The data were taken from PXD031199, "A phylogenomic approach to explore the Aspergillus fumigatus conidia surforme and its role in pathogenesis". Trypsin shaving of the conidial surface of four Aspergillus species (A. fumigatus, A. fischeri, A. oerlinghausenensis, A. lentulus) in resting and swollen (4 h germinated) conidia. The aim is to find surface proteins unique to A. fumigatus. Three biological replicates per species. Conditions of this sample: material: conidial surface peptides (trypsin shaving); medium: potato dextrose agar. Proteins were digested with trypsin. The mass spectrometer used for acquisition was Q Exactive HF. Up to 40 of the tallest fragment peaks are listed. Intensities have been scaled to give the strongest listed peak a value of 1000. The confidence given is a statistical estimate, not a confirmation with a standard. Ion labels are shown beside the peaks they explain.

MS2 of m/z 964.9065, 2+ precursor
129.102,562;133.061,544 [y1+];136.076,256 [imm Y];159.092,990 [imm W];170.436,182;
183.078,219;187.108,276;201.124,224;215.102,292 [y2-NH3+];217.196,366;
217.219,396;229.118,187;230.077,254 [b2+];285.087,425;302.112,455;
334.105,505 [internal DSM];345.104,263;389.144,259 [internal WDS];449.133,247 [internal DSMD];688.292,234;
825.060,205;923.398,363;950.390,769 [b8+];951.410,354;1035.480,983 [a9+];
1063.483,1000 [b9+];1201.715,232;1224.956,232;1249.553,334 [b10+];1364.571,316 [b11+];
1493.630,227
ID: DNTDRNYAIWDSMDVN
Confidence: good, 90%
Next best: nothing close
Modified residues: none
Chemical formula: C80H117N23O31S
Mass error: -1.1 ppm
Matched intensity: 56%
Bond coverage: 6 of 15
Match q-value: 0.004
Observed mass: 1927.798 Da
Cleavage: one end was not made by the enzyme
Residues whose order the peaks leave open: D1-N2, T3-A8, S12-V15